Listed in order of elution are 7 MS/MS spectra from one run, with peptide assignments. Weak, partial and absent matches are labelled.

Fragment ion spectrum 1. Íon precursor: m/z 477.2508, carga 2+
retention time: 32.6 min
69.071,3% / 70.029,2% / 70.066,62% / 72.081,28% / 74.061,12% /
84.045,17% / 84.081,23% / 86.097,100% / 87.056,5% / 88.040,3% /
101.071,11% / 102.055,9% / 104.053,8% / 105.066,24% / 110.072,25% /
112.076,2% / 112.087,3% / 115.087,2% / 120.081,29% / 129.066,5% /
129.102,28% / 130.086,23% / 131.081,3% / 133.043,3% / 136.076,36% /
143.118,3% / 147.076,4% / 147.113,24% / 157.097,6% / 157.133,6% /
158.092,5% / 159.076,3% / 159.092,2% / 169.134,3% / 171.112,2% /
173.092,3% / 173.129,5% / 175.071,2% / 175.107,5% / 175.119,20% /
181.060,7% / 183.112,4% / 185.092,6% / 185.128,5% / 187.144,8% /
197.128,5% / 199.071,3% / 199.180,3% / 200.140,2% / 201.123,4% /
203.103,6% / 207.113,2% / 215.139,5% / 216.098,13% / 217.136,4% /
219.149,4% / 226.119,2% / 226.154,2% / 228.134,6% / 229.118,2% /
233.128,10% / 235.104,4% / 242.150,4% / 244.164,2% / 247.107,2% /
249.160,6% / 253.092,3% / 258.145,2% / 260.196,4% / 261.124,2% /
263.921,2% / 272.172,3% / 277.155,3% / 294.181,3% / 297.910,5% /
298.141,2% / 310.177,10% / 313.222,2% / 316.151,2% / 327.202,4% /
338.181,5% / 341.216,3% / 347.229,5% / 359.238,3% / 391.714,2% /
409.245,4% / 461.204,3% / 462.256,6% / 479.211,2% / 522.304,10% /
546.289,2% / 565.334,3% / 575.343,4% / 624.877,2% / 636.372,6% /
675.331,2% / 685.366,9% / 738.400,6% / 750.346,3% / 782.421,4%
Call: SQYLDSLK (confidence 90%)
Calculated mass: 952.4866 Da
Intensity explained: 39%
Residues whose order the peaks leave open: S1-Q2
Assigned peaks:
- immonium L/I, 86.097
- immonium Y, 136.076
- y1-H2O, 129.102
- y1, 147.113
- y1-NH3, 130.086
- immonium K-NH3, 84.081
- immonium Q-NH3, 84.045
- b2, 216.098
- immonium Q, 101.071
- y4, 462.256
- y6, 738.400
- y3, 347.229
- y2, 260.196
- y5, 575.343
- immonium D, 88.040
- b2-NH3, 199.071
- internal LDS-H2O, 298.141
- internal YLDS, 479.211
- internal LDS, 316.151

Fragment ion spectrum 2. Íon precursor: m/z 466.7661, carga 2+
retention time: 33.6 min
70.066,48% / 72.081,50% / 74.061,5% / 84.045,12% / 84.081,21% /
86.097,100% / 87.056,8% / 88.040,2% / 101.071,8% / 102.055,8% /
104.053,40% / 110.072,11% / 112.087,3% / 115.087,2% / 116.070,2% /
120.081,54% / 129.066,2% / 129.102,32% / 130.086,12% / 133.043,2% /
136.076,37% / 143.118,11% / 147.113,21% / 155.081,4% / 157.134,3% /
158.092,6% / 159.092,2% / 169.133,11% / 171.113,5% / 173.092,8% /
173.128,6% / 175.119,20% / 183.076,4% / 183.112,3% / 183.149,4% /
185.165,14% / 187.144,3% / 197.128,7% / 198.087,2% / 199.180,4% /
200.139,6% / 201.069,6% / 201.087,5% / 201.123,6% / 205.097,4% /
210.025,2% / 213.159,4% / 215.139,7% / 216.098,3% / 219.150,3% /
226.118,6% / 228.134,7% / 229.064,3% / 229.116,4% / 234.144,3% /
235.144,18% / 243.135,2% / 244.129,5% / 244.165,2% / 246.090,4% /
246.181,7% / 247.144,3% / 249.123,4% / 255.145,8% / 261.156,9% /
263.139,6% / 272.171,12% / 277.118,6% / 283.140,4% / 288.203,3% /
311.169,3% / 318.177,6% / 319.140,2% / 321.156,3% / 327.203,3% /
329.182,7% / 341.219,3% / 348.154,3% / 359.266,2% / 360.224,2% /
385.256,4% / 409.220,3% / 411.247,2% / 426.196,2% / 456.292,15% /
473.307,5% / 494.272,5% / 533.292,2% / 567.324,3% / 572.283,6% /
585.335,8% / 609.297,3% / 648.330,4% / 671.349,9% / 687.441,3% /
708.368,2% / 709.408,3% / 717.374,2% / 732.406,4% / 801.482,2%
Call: MNTINLVK (confidence 85%) or anything else (confidence 15%)
Calculated mass: 931.5161 Da
Intensity explained: 38%
Residues whose order the peaks leave open: T3-I4
Assigned peaks:
- immonium L/I, 86.097
- immonium V, 72.081
- immonium M, 104.053
- y1-H2O, 129.102
- y1, 147.113
- immonium K-NH3, 84.081
- y1-NH3, 130.086
- immonium N, 87.056
- y2, 246.181
- internal NTI, 329.182
- y4, 473.307
- immonium T, 74.061
- b2, 246.090
- y6, 687.441
- b2-NH3, 229.064
- internal INL, 341.219
- internal NLV, 327.203
- internal NTI-H2O, 311.169
- a3, 319.140
- y3, 359.266
- y7, 801.482

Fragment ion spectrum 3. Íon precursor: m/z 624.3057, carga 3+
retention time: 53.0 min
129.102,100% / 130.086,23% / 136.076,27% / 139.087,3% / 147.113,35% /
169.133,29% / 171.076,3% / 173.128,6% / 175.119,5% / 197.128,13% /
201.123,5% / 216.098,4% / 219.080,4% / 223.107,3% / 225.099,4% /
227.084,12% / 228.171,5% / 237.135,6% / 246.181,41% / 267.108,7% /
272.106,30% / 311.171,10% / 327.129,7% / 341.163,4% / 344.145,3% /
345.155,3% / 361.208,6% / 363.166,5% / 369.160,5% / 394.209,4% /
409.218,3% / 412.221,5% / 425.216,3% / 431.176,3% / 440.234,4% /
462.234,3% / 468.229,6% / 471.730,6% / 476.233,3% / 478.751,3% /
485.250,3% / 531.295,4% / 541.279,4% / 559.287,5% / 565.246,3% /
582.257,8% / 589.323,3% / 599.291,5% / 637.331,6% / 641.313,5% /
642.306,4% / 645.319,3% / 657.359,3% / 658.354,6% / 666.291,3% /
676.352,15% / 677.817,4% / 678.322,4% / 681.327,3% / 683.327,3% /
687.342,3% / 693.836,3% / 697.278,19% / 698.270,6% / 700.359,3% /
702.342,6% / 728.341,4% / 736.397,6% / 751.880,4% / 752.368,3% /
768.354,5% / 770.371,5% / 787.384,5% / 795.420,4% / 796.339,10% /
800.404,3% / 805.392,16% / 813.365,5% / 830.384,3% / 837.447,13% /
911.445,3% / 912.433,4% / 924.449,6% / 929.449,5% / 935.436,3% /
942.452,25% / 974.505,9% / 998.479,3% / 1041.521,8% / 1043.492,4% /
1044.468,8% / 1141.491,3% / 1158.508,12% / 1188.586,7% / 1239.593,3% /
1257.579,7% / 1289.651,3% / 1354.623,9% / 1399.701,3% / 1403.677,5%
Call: C(pyrocam)KPVNTFVHESLDDVK (confidence 75%) or anything else (confidence 25%)
Assigned peaks:
- y1-H2O, 129.102
- y2, 246.181
- y1, 147.113
- b2, 272.106
- y8, 942.452
- y1-NH3, 130.086
- y7, 805.392
- y6, 676.352
- internal PVN, 311.171
- y9, 1041.521
- y10, 1188.586
- y8-H2O, 924.449
- b4, 468.229
- y12++, 702.342
- y8++, 471.730
- internal PVNTFV, 658.354
- y3, 361.208
- y2-H2O, 228.171
- b3, 369.160
- b8, 929.449
- y12, 1403.677
- internal PVNT, 412.221
- internal PVNTF, 559.287
- y7-H2O, 787.384
- internal NTF, 363.166
- b14++, 813.365
- a4, 440.234
- a3, 341.163
- b8-NH3, 912.433
- y13++, 751.880
- y11++, 645.319
- b6, 683.327
- y11, 1289.651
- b6-NH3, 666.291
- internal SLDD, 431.176
- internal VNTF, 462.234
- y14++, 800.404
- y4, 476.233
- b5-NH3, 565.246
- y5, 589.323
- b7, 830.384
- b8-H2O, 911.445
- internal NTF-H2O, 345.155
- internal LDD, 344.145
- y12-NH3++, 693.836
- internal TFVH, 485.250

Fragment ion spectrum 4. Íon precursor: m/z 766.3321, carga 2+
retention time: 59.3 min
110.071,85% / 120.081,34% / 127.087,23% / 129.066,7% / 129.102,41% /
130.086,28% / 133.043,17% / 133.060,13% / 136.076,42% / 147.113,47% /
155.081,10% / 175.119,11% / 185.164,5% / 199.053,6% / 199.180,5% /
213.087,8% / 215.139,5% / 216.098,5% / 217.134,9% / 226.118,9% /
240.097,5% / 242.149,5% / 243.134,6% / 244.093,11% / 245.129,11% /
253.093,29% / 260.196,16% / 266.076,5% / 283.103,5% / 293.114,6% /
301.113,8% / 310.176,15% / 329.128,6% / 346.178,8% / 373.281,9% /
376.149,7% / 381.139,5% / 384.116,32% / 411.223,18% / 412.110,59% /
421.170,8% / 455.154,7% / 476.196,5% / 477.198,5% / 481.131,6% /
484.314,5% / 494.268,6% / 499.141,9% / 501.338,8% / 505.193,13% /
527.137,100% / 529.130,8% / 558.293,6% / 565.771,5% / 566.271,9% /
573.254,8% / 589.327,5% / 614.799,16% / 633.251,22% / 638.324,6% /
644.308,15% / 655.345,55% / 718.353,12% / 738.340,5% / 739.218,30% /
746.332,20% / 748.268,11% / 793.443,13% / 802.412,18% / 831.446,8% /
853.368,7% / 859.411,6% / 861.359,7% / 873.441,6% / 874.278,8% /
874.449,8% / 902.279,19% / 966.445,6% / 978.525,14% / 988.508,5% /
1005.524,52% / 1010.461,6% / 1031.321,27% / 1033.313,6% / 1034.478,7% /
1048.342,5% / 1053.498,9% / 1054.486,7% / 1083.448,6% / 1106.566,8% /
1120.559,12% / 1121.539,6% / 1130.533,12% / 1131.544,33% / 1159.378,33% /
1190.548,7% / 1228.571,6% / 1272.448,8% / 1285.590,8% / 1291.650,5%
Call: C(pyrocam)MHDPDYEQLLK (confidence 70%) or anything else (confidence 30%)
Assigned peaks:
- b4, 527.137
- immonium H, 110.071
- b3, 412.110
- y8, 1005.524
- y1, 147.113
- immonium Y, 136.076
- y1-H2O, 129.102
- b9, 1159.378
- a3, 384.116
- b6, 739.218
- internal HD, 253.093
- y1-NH3, 130.086
- b8, 1031.321
- internal PDYEQ, 633.251
- internal PDYEQL, 746.332
- b7, 902.279
- y2, 260.196
- y6, 793.443
- internal PDYE, 505.193
- y9, 1120.559
- a4, 499.141
- y3, 373.281
- y4, 501.338
- internal DP, 213.087
- internal YEQ, 421.170
- a7, 874.278
- internal PDY, 376.149
- internal YE, 293.114
- internal QL, 242.149
- y4-NH3, 484.314

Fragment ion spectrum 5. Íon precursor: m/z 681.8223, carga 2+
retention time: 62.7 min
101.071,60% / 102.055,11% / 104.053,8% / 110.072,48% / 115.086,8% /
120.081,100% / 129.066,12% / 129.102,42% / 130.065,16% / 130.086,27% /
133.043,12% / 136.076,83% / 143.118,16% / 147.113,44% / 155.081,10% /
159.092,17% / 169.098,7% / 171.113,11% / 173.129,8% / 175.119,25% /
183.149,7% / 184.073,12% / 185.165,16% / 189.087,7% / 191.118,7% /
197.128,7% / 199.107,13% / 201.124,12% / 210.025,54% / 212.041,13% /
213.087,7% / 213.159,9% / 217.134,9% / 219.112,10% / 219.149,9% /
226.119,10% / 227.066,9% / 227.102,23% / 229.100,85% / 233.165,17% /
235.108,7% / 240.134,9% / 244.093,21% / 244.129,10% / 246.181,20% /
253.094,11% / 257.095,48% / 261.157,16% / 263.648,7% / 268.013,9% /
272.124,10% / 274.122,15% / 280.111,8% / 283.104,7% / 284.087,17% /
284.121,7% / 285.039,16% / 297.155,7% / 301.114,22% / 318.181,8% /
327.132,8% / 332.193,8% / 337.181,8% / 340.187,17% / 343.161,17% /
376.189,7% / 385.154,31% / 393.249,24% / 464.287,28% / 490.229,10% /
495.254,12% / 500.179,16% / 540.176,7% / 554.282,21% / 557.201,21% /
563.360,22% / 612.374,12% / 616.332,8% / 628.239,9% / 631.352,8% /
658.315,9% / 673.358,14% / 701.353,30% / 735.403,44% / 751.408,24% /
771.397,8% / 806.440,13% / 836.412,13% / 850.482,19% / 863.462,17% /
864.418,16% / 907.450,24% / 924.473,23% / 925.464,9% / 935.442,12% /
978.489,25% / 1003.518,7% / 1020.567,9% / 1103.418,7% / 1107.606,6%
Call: C(pyrocam)LQDGAGDVAFVK (confidence 75%) or anything else (confidence 25%)
Assigned peaks:
- immonium F, 120.081
- a2, 229.100
- immonium Q, 101.071
- b2, 257.095
- y7, 735.403
- y1, 147.113
- y1-H2O, 129.102
- b3, 385.154
- y4, 464.287
- y1-NH3, 130.086
- y10, 978.489
- y3, 393.249
- internal QDG, 301.114
- y5, 563.360
- b5, 557.201
- internal DGA, 244.093
- y2, 246.181
- y9, 863.462
- internal AGDV, 343.161
- b4, 500.179
- y8, 806.440
- internal GDV, 272.124
- b6, 628.239
- internal VAF, 318.181
- b5-NH3, 540.176

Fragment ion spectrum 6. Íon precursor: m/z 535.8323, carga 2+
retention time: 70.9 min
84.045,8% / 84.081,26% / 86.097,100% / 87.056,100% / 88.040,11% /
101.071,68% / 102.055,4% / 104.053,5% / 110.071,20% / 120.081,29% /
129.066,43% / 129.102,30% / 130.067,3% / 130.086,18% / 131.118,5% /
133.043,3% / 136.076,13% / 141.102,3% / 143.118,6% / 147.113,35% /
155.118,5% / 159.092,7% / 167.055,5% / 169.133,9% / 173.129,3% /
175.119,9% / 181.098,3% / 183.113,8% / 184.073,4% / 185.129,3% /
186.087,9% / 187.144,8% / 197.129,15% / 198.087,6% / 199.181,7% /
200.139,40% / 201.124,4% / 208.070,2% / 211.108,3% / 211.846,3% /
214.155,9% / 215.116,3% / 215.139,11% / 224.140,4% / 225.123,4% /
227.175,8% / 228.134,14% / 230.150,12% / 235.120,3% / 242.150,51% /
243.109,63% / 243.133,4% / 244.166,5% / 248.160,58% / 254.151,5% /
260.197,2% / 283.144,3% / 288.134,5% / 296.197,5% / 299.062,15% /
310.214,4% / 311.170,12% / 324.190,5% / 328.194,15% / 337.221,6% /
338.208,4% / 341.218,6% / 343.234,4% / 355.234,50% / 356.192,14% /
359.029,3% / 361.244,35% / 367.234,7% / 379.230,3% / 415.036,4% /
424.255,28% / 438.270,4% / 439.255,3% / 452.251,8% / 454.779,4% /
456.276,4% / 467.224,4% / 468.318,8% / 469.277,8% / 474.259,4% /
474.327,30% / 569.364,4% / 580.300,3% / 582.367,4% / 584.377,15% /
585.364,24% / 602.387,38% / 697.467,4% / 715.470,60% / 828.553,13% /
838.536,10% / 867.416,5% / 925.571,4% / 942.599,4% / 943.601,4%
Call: GANLLQILTK (confidence 99%)
Calculated mass: 1069.6495 Da
Intensity explained: 74%
Residues whose order the peaks leave open: G1-A2
Assigned peaks:
- immonium N, 87.056
- immonium L/I, 86.097
- a2, 101.071
- b3, 243.109
- y6, 715.470
- y2, 248.160
- internal LQ, 242.150
- internal LLQ, 355.234
- b2, 129.066
- internal NL-CO, 200.139
- y5, 602.387
- y1, 147.113
- y3, 361.244
- y1-H2O, 129.102
- y4, 474.327
- immonium K-NH3, 84.081
- y5-NH3, 585.364
- y1-NH3, 130.086
- y5-H2O, 584.377
- internal LT-H2O, 197.129
- b4, 356.192
- internal NL, 228.134
- y7, 828.553
- y2-H2O, 230.150
- internal LT, 215.139
- internal AN, 186.087
- internal LQ-CO, 214.155
- internal LT-CO, 187.144
- b5, 469.277
- b5-NH3, 452.251
- internal LL, 227.175
- internal LLQI, 468.318
- immonium Q-NH3, 84.045
- internal LL-CO, 199.181
- internal NLL, 341.218
- y8 isotope, 943.601
- y8-NH3, 925.571
- y8, 942.599
- y3-H2O, 343.234
- a3, 215.116

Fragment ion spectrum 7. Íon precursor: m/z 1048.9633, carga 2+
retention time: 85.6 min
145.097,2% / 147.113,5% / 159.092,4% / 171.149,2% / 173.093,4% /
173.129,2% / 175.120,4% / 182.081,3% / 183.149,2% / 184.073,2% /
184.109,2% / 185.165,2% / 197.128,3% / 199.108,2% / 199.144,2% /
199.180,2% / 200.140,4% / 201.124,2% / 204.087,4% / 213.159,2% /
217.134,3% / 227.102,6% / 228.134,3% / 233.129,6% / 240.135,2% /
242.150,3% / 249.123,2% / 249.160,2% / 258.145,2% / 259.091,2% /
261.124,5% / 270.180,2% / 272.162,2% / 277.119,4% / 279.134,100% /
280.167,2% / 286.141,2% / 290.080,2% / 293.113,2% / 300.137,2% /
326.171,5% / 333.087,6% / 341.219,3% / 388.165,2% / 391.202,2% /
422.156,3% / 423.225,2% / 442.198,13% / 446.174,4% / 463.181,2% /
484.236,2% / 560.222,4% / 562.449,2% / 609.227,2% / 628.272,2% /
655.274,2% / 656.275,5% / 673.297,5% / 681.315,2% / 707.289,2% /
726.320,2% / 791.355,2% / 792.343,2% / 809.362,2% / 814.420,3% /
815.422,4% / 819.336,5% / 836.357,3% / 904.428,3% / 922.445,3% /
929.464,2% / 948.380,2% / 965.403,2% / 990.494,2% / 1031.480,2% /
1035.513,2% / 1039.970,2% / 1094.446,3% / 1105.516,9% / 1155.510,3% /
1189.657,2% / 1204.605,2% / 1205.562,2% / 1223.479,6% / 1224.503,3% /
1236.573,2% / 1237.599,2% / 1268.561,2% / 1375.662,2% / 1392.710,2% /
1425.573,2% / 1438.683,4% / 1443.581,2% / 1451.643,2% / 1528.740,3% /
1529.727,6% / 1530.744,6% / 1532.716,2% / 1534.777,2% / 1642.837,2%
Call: NLC(cam)GDLYEEEYGVIYPY (confidence 99%)
Calculated mass: 2095.9085 Da
Intensity explained: 48%
Residues whose order the peaks leave open: N1-L2, G4-L6, Y11-G12, V13-I14
Assigned peaks:
- y2, 279.134
- y3, 442.198
- b10, 1223.479
- internal C(cam)GD, 333.087
- y2-H2O, 261.124
- b7-NH3, 819.336
- b6, 673.297
- b6-NH3, 656.275
- a2, 200.140
- internal LC(cam)GD, 446.174
- b7, 836.357
- internal YEE, 422.156
- y1, 182.081
- b2, 228.134
- b9, 1094.446
- b8, 965.403
- internal YE, 293.113
- b12, 1443.581
- internal VI-CO, 185.165
- internal EE, 259.091
- b12-H2O, 1425.573
- internal VI, 213.159
- b8-NH3, 948.380
- internal GDL, 286.141
- b3, 388.165
- internal GVI, 270.180

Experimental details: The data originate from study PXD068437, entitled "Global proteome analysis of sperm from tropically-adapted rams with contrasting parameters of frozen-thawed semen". The sample was prepared from Ovis aries. Label-free shotgun proteomics of sperm from tropically adapted hair rams classified as high or low semen freezability based on the loss of post-thaw motility. Each ram contributed two pooled sperm samples, from odd- and even-numbered collection days, each run in technical duplicate. The aim was to find proteins linked to sperm cryotolerance. Recorded for this sample: strain: hair sheep. The protease here was trypsin. Data acquired on Q Exactive Plus.